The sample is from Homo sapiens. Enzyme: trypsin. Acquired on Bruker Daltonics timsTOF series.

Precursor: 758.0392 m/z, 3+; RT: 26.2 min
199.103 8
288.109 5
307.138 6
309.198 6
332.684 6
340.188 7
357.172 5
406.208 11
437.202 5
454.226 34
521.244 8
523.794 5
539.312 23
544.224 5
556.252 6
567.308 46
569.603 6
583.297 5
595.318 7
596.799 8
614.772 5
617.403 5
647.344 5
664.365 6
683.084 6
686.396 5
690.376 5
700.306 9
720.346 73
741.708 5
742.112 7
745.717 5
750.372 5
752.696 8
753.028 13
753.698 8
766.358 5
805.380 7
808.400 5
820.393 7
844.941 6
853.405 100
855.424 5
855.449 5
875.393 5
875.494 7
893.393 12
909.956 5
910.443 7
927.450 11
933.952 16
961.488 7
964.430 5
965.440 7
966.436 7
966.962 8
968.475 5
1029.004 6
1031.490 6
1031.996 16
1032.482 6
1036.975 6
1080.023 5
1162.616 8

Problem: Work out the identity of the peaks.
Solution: 307.14 [y2 +C(+57.02)K]; 406.21 [y3 +V]; 521.24 [y4 +D]; 893.39 [y7 +EDK]; 964.43 [y8 +A]; 556.25 [y9++ +F]; 853.41 [y15++]; 909.96 [y16++ +L]; 966.96 [y17++ +N]; 1031.49 [y18++ +E]; 1080.02 [y19++ +P]; 720.35 [y19+++]; 340.19 [b3 +IPE]; 454.23 [b4 +N]; 567.31 [b5 +L]; 664.37 [b6 +P]; 933.95 [b17++]; 875.39 [y7-H2O]; 437.20 [b4-NH3]; 647.34 [b6-NH3]; 539.31 [a5]; 357.17 [internal-ENL]

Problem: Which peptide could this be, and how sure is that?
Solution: IPENLPPLTADFAEDKDVC(+57.02)K (99%)